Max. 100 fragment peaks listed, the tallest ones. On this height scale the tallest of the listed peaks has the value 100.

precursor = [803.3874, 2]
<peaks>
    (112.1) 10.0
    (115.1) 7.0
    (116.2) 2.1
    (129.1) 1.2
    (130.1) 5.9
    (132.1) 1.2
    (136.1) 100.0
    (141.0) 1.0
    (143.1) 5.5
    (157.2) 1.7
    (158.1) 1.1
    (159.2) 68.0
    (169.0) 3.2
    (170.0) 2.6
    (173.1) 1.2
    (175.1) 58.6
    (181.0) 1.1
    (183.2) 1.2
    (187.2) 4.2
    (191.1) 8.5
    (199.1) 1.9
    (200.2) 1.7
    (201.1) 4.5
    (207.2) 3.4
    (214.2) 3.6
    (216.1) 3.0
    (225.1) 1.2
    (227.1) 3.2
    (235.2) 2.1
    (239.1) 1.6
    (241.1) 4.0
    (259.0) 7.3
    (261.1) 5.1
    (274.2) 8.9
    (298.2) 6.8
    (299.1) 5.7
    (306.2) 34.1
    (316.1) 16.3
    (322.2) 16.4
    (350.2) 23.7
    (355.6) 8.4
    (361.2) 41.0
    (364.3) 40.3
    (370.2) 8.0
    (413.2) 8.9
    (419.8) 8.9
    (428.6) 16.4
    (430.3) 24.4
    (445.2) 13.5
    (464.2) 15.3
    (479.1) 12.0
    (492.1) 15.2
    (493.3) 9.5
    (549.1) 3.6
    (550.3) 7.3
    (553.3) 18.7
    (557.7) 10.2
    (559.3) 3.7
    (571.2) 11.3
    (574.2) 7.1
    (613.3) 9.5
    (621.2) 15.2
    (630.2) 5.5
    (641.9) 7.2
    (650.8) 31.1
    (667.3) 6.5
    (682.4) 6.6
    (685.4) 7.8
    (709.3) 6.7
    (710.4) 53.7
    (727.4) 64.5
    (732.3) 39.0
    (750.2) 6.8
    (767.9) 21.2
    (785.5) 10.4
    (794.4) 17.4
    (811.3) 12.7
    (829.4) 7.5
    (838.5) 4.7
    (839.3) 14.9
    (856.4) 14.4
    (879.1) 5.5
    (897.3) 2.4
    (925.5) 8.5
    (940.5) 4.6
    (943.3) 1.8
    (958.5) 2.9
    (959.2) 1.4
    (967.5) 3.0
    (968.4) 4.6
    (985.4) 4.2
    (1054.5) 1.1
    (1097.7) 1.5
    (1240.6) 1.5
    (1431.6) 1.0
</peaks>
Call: AAYWEEEPAEVRR (confidence 0.99)
Formula: C71H104N20O23 | Calculated monoisotopic mass: 1604.7583 Da | Precursor error: +1.2 ppm | Intensity explained: 64% | Bond coverage: 11 of 12 | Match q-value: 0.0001 | Neutral mass: 1604.760 Da
Ions assigned: a2 at 115.1, Y immonium at 136.1, b2 at 143.1, W immonium at 159.2, y1 at 175.1, b3 at 306.2, y6++ at 364.3, y3-NH3 at 413.2, y7-H2O++ at 419.8, y7++ at 428.6, y3 at 430.3, a4 at 464.2, b4 at 492.1, y9++ at 557.7, y4 at 559.3, y5-NH3 at 613.3, b5 at 621.2, y5 at 630.2, y10++ at 650.8, y6-NH3 at 710.4, y6 at 727.4, y11++ at 732.3, b6 at 750.2, y12++ at 767.9, p-H2O++ at 794.4, y7-H2O at 838.5, y7-NH3 at 839.3, y7 at 856.4, b8-H2O at 958.5, y8-H2O at 967.5, y8-NH3 at 968.4, y8 at 985.4

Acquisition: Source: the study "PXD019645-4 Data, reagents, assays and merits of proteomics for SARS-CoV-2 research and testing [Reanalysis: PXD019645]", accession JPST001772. Spectral libraries for DIA and PRM assays of viral proteins were also generated. Proteins were cut into peptides with trypsin. Acquisition instrument: Orbitrap Fusion Lumos. Fragments were measured at unit resolution, so match them within 0.5 m/z.